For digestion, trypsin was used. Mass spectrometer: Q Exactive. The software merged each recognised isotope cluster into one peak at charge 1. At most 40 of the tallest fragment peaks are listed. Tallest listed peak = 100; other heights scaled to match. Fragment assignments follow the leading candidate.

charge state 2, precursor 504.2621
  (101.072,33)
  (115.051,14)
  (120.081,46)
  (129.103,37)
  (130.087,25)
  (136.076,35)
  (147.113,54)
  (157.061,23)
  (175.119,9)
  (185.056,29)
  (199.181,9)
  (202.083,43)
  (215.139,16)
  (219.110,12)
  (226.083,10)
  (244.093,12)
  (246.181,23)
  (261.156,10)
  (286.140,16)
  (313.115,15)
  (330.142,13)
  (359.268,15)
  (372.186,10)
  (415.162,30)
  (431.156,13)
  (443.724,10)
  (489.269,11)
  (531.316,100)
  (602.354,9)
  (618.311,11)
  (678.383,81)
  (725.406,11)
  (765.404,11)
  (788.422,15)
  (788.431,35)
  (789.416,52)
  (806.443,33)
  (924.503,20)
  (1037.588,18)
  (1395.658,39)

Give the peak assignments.
y1: 147.11
y2: 246.18
y3: 359.27
y5: 531.32
y6: 678.38
y7: 806.44
b2: 202.08
b3: 330.14
y1-H2O: 129.10
y1-NH3: 130.09
y7-H2O: 788.43
y7-NH3: 789.42
b2-NH3: 185.06
b3-NH3: 313.12
int(GDL): 286.14
imm(Q): 101.07
imm(F): 120.08

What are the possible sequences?
SNQFGDLVK
Est. probability: 0.99
Competing matches: -

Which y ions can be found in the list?
y1, y2, y3, y5, y6 and y7.

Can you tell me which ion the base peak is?
For m/z 531.316, the assignment is y5: the last 5 residues (GDLVK), charge 1+.

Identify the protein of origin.
Clathrin heavy chain (Tb10.70.0830, Q38B01), residues 1161 to 1169.

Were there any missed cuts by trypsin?
No.